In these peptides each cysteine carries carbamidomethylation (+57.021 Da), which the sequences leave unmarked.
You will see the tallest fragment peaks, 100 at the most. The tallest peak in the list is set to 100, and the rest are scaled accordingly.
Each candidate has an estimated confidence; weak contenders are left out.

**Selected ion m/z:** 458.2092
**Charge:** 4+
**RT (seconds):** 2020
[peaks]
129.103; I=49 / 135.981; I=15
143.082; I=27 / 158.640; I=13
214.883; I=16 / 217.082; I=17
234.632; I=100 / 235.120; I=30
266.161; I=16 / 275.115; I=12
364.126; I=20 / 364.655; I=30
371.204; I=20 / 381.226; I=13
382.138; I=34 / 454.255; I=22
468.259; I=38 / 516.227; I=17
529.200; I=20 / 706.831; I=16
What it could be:
- DEHFSKMAAETDPHKS - good
Formula: C77H116N22O28S
Theoretical neutral mass: 1828.8050 Da
Share of listed intensity explained: 61%
Bond coverage: 4 of 15
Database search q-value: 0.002
Neutral mass: 1828.808 Da
Order not fixed by the main ion series: D1-H3, S5-D12, H14-S16
Labelled peaks: 371.204 -> y3, 468.259 -> y4, 234.632 -> y4^2, 382.138 -> b3, 529.200 -> b4, 364.126 -> b3-H2O, 217.082 -> a2, 143.082 -> internal AA, 235.120 -> internal PH, 266.161 -> internal HK

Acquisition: Enzyme: Asp-N. The instrument in this experiment was Orbitrap Exploris 480; ions were fragmented by HCD.